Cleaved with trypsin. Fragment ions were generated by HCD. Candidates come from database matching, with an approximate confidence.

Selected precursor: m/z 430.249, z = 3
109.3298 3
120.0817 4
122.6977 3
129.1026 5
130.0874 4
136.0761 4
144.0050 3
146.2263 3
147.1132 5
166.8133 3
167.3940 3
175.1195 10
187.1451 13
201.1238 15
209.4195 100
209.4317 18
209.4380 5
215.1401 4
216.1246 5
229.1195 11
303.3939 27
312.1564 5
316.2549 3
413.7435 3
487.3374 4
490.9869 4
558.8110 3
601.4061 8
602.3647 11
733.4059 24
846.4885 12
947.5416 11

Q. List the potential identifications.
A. IDITIMDALKR
Conf.: 99%

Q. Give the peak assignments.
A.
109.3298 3 ?
120.0817 4 ?
122.6977 3 ?
129.1026 5 ?
130.0874 4 ?
136.0761 4 ?
144.0050 3 ?
146.2263 3 ?
147.1132 5 ?
166.8133 3 ?
167.3940 3 ?
175.1195 10 y1
187.1451 13 ?
201.1238 15 a2
209.4195 100 ?
209.4317 18 ?
209.4380 5 ?
215.1401 4 ?
216.1246 5 ?
229.1195 11 b2
303.3939 27 ?
312.1564 5 ?
316.2549 3 ?
413.7435 3 ?
487.3374 4 y4
490.9869 4 ?
558.8110 3 ?
601.4061 8 ?
602.3647 11 y5
733.4059 24 y6
846.4885 12 y7
947.5416 11 y8

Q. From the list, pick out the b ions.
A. b2.

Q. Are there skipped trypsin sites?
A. 1, C-terminal to K10.

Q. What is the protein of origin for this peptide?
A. threonine--tRNA ligase (ThrRS, Q8MRL7), residues 570 to 580.

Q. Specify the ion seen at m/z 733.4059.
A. Identity of m/z 733.4059: y6 - the last 6 residues (MDALKR), charge 1+.